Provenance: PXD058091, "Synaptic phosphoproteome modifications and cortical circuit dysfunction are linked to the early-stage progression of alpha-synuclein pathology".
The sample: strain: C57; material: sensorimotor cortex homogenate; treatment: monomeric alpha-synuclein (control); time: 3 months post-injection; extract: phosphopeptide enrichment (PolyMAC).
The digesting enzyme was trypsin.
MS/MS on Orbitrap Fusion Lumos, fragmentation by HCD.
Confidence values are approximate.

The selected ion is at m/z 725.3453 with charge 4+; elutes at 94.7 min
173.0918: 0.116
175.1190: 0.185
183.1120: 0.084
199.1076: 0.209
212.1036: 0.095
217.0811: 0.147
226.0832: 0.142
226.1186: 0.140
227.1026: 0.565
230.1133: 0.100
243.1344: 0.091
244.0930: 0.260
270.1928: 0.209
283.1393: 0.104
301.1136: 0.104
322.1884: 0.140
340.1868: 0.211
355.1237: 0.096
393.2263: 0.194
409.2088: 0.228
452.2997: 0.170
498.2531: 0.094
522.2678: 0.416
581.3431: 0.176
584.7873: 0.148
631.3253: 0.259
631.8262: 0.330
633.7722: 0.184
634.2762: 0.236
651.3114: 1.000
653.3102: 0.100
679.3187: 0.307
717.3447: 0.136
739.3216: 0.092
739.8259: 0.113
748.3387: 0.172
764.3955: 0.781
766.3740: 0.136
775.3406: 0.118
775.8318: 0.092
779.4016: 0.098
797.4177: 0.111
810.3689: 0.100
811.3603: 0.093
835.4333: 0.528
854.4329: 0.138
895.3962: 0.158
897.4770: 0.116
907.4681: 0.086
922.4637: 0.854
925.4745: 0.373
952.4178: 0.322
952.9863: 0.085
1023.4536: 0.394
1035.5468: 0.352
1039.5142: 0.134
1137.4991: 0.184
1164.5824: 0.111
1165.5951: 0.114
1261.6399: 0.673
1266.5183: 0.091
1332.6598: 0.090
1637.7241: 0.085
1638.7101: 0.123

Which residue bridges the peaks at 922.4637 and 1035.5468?
The gap comes to 113.0831. The residue that fits is leucine or isoleucine (L/I), residue mass 113.0841.

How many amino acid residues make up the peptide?
A total of 27 residues.

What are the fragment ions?
651.31: y5
922.46: y8
764.40: y6
1261.64: y11
227.10: PE internal
835.43: y7
522.27: y4
1023.45: b9
925.47: b9-H3PO4
1035.55: y9
631.83: y11^2 13C
952.42: b8
679.32: b5
244.09: NE internal
631.33: y11^2
634.28: b11^2 13C
340.19: PEL internal
270.19: b2
199.11: PE-CO internal
393.23: y3
175.12: y1
633.77: b11^2
1137.50: b10
581.34: b5-H3PO4
452.30: b4-H3PO4
895.40: b7
584.79: b11-H3PO4^2
217.08: ES internal
226.08: NE-H2O internal
322.19: y2
854.43: b8-H3PO4
1039.51: b10-H3PO4
173.09: AT internal
1165.60: y10 13C
739.83: b14-H2O^2 13C
1164.58: y10
797.42: b7-H3PO4
301.11: NEG internal
230.11: GAT internal
779.40: y15-H2O^2
212.10: GAT-H2O internal
498.25: PELSA internal
739.32: b14-H2O^2
243.13: LE internal
1637.72: b16

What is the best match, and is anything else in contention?
RLS(ph)LESEGANEGATAAPELSALEEAFR (confidence 99%)